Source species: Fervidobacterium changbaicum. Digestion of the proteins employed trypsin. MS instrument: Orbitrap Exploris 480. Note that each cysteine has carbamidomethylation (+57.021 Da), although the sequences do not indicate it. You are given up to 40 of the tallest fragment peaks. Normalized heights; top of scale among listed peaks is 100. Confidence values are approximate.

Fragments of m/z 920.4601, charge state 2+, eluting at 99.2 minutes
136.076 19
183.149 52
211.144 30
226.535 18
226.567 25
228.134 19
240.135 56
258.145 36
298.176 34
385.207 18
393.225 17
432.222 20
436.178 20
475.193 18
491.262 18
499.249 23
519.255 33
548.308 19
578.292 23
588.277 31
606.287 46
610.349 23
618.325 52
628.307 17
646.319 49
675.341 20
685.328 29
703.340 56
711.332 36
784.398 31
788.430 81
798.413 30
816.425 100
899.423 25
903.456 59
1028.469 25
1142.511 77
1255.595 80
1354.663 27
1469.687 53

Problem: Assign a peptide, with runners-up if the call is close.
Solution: GSLLDVLNEDYVEFAR - 0.98

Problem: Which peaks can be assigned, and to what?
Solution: 1255.595 y10 | 1142.511 y9 | 240.135 b3-18 | 1469.687 y12 | 258.145 b3 | 784.398 y6 | 1354.663 y11 | 1028.469 y8 | 899.423 y7 | 136.076 immonium Y | 628.307 y10^2 | 393.225 y3

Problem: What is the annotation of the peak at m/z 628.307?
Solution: m/z 628.307 = y10^2; the last 10 residues (LNEDYVEFAR), charge 2+.

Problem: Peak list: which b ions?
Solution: b3.